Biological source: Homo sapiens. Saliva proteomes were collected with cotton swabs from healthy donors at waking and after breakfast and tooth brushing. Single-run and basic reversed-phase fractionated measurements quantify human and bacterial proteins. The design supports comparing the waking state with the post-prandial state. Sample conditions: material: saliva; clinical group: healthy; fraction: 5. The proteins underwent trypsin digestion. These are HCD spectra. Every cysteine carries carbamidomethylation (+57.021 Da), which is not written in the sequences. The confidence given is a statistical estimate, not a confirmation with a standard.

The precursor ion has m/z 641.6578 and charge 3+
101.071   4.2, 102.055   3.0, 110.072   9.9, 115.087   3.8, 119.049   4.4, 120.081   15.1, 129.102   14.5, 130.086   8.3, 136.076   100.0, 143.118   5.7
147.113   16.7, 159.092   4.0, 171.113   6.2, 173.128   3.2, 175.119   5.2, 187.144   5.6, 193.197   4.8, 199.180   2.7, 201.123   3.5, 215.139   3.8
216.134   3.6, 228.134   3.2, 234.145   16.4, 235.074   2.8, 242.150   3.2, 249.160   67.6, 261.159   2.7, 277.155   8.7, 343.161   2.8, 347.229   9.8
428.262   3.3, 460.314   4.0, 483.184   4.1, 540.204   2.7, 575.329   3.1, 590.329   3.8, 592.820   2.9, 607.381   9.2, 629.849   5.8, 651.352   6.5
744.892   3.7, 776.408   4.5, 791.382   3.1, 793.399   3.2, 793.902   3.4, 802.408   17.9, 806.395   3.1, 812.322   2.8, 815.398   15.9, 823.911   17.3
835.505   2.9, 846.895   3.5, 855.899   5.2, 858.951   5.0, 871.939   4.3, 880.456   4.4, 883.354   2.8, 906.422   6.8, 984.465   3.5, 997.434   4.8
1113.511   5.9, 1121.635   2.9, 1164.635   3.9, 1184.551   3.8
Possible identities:
* YIDTEHGGSQ(deam)ARFLLSK, 0.95
Mods: deamidation on Q10 | Molecular formula: C85H131N23O28 | Monoisotopic mass: 1921.9534 Da | Mass error: -0.9 ppm | Backbone bonds with an ion: 9 of 16 | Protein: Protein transport protein Sec23A (SEC23A, Q15436) | Position in protein: 705-721 | Protein's organism: Homo sapiens
Matched peaks:
147.11 y_1
234.15 y_2
347.23 y_3
460.31 y_4
607.38 y_5
1164.64 y_11
651.35 y_12^2
823.91 y_15^2
880.46 y_16^2
277.16 b_2
129.10 y_1-18
130.09 y_1-17
216.13 y_2-18
815.40 y_15-17^2
871.94 y_16-17^2
249.16 a_2
173.13 int. LS-28
201.12 int. LS
261.16 int. FL
483.18 int. DTEH
102.06 immonium E
110.07 immonium H
120.08 immonium F
136.08 immonium Y